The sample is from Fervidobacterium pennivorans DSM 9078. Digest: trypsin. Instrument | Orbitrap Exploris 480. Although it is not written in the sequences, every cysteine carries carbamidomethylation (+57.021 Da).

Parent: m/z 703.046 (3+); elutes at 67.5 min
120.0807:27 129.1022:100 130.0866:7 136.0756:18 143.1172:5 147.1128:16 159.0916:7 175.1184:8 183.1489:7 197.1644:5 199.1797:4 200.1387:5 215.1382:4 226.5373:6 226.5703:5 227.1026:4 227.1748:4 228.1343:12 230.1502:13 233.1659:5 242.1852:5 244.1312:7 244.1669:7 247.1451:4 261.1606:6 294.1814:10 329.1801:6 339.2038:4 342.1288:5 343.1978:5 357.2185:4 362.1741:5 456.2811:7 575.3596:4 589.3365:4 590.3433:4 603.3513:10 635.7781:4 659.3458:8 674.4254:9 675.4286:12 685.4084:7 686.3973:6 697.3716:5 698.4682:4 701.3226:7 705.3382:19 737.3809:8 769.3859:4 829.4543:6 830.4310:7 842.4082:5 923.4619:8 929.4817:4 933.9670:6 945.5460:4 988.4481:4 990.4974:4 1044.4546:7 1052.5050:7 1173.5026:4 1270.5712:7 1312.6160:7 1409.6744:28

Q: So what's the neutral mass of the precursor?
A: 2106.116 Da, calculated as (m/z − 1.00728) × 3.

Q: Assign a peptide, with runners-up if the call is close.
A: KLNLTKPPYEWSVEQFK
Assignment confidence: 0.99

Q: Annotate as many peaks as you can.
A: 120.0807 [imm. F], 129.1022 [y1-H2O], 130.0866 [y1-NH3], 136.0756 [imm. Y], 147.1128 [y1], 159.0916 [imm. W], 242.1852 [b2], 294.1814 [y2], 329.1801 [int(NLT)], 339.2038 [b3-NH3], 697.3716 [p-NH3+++], 705.3382 [y11++], 737.3809 [y6], 769.3859 [y12++], 923.4619 [y7], 1052.5050 [y8], 1312.6160 [y10], 1409.6744 [y11]

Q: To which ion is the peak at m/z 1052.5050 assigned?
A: The signal at m/z 1052.5050 is annotated y8: the last 8 residues (EWSVEQFK), charge 1+.